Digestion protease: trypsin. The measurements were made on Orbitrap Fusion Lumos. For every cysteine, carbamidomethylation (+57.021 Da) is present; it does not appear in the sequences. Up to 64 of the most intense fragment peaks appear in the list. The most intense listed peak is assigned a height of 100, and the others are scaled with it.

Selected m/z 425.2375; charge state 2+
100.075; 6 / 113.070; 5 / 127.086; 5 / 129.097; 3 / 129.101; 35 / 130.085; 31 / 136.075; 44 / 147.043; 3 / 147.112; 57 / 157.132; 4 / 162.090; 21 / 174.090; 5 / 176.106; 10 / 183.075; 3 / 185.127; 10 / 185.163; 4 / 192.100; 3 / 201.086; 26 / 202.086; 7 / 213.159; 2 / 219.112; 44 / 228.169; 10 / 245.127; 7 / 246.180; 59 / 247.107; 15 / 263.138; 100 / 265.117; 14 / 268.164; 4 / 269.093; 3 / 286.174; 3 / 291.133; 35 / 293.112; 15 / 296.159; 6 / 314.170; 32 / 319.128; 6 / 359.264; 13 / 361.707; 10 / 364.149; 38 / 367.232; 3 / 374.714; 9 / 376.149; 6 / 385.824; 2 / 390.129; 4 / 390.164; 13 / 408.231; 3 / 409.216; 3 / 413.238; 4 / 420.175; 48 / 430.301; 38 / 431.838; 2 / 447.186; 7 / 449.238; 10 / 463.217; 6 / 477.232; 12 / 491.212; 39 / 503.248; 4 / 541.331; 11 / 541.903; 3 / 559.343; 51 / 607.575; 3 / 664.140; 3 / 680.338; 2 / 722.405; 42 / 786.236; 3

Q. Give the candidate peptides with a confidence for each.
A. [Delta:H(2)C(2)]-TYEAIVK - 0.90

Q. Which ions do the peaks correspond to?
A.
* 147.11 = y1
* 246.18 = y2
* 359.26 = y3
* 430.30 = y4
* 559.34 = y5
* 722.41 = y6
* 361.71 = y6(2+)
* 291.13 = b2
* 420.18 = b3
* 491.21 = b4
* 129.10 = y1-H2O
* 130.09 = y1-NH3
* 228.17 = y2-H2O
* 541.33 = y5-H2O
* 100.08 = a1
* 263.14 = a2
* 463.22 = a4
* 157.13 = int. AI-CO
* 183.08 = int. EA-H2O
* 185.13 = int. AI
* 185.16 = int. IV-CO
* 201.09 = int. EA
* 213.16 = int. IV
* 265.12 = int. YE-CO
* 293.11 = int. YE
* 296.16 = int. EAI-H2O
* 314.17 = int. EAI
* 364.15 = int. YEA
* 413.24 = int. EAIV
* 477.23 = int. YEAI
* 136.08 = immonium Y

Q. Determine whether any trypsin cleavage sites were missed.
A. Missed cleavages: none.

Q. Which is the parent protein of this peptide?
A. DNA-directed RNA polymerase subunit beta (rpoB, A5FIJ3), residues 1233 to 1239.

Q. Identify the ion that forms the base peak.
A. m/z 263.138 corresponds to a2, i.e. the first 2 residues (TY), charge 1+, minus CO.